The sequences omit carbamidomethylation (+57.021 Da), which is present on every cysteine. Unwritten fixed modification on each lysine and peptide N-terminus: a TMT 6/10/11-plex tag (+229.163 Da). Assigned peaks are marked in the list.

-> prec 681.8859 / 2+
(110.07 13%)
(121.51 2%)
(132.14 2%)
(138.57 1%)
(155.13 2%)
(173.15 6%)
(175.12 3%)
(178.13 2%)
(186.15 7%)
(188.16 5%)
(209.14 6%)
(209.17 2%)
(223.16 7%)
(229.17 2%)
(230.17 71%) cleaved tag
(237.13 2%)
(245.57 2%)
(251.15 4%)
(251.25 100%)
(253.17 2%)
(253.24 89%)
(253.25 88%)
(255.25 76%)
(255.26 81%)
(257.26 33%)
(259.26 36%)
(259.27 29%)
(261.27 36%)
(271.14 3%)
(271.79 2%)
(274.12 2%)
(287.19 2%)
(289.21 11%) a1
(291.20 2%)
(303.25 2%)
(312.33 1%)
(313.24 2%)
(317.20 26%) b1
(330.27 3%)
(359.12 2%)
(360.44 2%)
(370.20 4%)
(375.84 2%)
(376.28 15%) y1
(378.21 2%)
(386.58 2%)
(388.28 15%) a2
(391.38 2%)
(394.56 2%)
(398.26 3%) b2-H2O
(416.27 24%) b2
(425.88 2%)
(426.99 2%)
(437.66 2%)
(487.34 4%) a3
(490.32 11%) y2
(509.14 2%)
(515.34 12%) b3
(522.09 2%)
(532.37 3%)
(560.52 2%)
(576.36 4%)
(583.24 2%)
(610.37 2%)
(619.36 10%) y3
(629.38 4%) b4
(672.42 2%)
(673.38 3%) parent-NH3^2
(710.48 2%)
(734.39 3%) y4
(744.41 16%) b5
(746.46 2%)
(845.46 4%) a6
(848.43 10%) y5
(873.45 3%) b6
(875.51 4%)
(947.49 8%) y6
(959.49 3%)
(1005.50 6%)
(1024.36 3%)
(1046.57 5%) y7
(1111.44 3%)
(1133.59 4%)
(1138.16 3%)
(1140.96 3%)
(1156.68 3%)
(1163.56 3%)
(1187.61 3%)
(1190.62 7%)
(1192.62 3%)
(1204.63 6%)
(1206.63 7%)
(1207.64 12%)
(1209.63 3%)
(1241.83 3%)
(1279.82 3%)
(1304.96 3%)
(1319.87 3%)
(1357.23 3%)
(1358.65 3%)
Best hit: SVVNDENK, near certain, 99%
Molecular formula: C52[13C]8H101N13[15N]2O20
Intensity explained: 25%
Backbone bonds with an ion: 7 of 7
Neutral mass: 1361.757 Da
Order not fixed by the main ion series: none

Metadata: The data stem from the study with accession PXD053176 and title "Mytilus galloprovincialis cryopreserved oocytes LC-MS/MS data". Organism: Mytilus galloprovincialis. Sample details: material: oocytes; multiplexed conditions: seawater control, DMSO 1.5 M, ethylene glycol 1.5 M, each cryoprotectant with flash freezing or monitored slow freezing; fraction: 2. Protease for the digest: trypsin. Instrument | LTQ Orbitrap Elite.